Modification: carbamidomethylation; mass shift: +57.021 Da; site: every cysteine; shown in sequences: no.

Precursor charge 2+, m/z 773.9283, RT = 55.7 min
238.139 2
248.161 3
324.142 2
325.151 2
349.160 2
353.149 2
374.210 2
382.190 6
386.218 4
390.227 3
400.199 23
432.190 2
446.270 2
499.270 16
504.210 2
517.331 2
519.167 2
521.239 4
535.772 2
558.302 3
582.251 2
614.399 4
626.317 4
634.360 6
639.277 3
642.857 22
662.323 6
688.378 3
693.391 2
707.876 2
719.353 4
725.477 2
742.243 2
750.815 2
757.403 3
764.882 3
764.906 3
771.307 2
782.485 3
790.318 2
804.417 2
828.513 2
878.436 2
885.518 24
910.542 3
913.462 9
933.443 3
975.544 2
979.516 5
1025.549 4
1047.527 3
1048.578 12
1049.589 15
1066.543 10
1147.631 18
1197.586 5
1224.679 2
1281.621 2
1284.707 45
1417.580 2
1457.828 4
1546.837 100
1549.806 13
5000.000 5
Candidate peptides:
1. YVHVYGVDNILVR (near certain)
PTMs: none
Formula: C72H111N19O19
Calculated mass: 1545.8304 Da
Precursor mass error: +7.5 ppm
Backbone bonds with an ion: 6 of 12
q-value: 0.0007
Neutral mass: 1545.842 Da
Ion assignments:
* 614.399 = y5
* 885.518 = y8
* 1048.578 = y9
* 1147.631 = y10
* 1284.707 = y11
* 642.857 = y11^2
* 400.199 = b3
* 499.270 = b4
* 662.323 = b5
* 719.353 = b6
* 933.443 = b8
* 382.190 = b3-H2O
* 764.906 = parent-H2O^2
* 1546.837 = parent
* 1049.589 = y9 iso1

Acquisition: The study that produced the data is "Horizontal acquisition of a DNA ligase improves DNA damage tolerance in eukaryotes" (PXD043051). The sample comes from Adineta vaga. Sample details: material: whole animal soluble protein extract. Proteins were subjected to digestion with trypsin. Instrument = timsTOF Pro.